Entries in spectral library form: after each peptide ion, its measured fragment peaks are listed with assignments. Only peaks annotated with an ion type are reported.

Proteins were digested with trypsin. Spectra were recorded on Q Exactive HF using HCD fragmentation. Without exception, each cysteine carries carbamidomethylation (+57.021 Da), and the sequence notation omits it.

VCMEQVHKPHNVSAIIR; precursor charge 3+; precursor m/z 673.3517
mz=101.071 height=56 annotation=imm(Q)
mz=102.055 height=6 annotation=imm(E)
mz=104.053 height=12 annotation=imm(M)
mz=110.071 height=44 annotation=imm(H)
mz=133.043 height=9 annotation=imm(C(cam))
mz=175.119 height=37 annotation=y1+
mz=232.110 height=12 annotation=a2+
mz=260.106 height=43 annotation=b2+
mz=389.148 height=13 annotation=internal MEQ
mz=391.148 height=6 annotation=b3+
mz=421.121 height=9 annotation=internal CME
mz=455.266 height=14 annotation=y8++
mz=488.219 height=6 annotation=internal MEQV
mz=503.791 height=15 annotation=y9++
mz=559.357 height=19 annotation=y5+
mz=567.838 height=18 annotation=y10++
mz=586.986 height=5 annotation=y15+++
mz=636.369 height=13 annotation=y11++
mz=640.332 height=20 annotation=y16+++
mz=658.423 height=11 annotation=y6+
mz=685.907 height=7 annotation=y12++
mz=741.426 height=7 annotation=y13-NH3++
mz=741.925 height=9 annotation=y13-NH3++ isotope
mz=749.934 height=7 annotation=y13++
mz=772.470 height=23 annotation=y7+
mz=805.448 height=8 annotation=y14-H2O++
mz=814.455 height=14 annotation=y14++
mz=879.973 height=24 annotation=y15++
mz=909.525 height=7 annotation=y8+
mz=989.561 height=5 annotation=y9-NH3+
mz=1006.577 height=100 annotation=y9+
mz=1134.667 height=12 annotation=y10+
How sure: very high, 99%

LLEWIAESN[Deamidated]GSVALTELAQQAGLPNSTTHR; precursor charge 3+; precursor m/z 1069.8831
mz=101.071 height=4 annotation=imm(Q)
mz=102.055 height=3 annotation=imm(E)
mz=110.072 height=7 annotation=imm(H)
mz=157.133 height=3 annotation=internal IA-CO
mz=159.092 height=22 annotation=imm(W)
mz=175.119 height=16 annotation=y1+
mz=185.128 height=6 annotation=internal IA
mz=197.128 height=3 annotation=internal LT-H2O
mz=199.180 height=37 annotation=a2+
mz=201.087 height=3 annotation=internal AE
mz=215.139 height=4 annotation=internal LT
mz=227.175 height=55 annotation=b2+
mz=231.097 height=4 annotation=internal TE
mz=243.134 height=10 annotation=internal LE
mz=272.176 height=17 annotation=internal WI-CO
mz=288.135 height=10 annotation=internal EW-CO
mz=298.118 height=10 annotation=internal EW-H2O
mz=300.172 height=10 annotation=internal WI
mz=312.181 height=7 annotation=y2+
mz=314.170 height=4 annotation=internal IAE
mz=316.129 height=22 annotation=internal EW
mz=356.218 height=49 annotation=b3+
mz=371.206 height=4 annotation=internal WIA
mz=411.203 height=11 annotation=internal LEW-H2O
mz=413.229 height=6 annotation=y3+
mz=429.213 height=29 annotation=internal LEW
mz=500.248 height=7 annotation=internal EWIA
mz=514.302 height=19 annotation=a4+
mz=524.285 height=3 annotation=b4-H2O+
mz=542.297 height=36 annotation=b4+
mz=601.306 height=9 annotation=y5+
mz=627.390 height=6 annotation=a5+
mz=655.382 height=10 annotation=b5+
mz=715.349 height=3 annotation=y6+
mz=726.424 height=4 annotation=b6+
mz=794.388 height=3 annotation=y7-H2O+
mz=795.375 height=6 annotation=y7-NH3+
mz=812.400 height=100 annotation=y7+
mz=855.458 height=4 annotation=b7+
mz=925.483 height=9 annotation=y8+
mz=954.506 height=5 annotation=y18++
mz=982.507 height=33 annotation=y9+
mz=1053.545 height=26 annotation=y10+
mz=1067.550 height=3 annotation=y21-NH3++
mz=1076.067 height=11 annotation=y21++
mz=1133.585 height=6 annotation=y22++
mz=1164.585 height=3 annotation=y11-NH3+
mz=1168.581 height=3 annotation=y23-NH3++
mz=1177.099 height=10 annotation=y23++
mz=1181.604 height=15 annotation=y11+
mz=1232.608 height=3 annotation=y24-H2O++
mz=1241.617 height=5 annotation=y24++
mz=1268.627 height=5 annotation=y25-NH3++
mz=1277.129 height=11 annotation=y25++
mz=1292.633 height=3 annotation=y12-NH3+
mz=1309.661 height=14 annotation=y12+
mz=1333.682 height=4 annotation=y26++
mz=1380.697 height=16 annotation=y13+
mz=1493.795 height=7 annotation=y14+
mz=1622.812 height=4 annotation=y15+
mz=1723.870 height=5 annotation=y16+
How sure: very high, 98%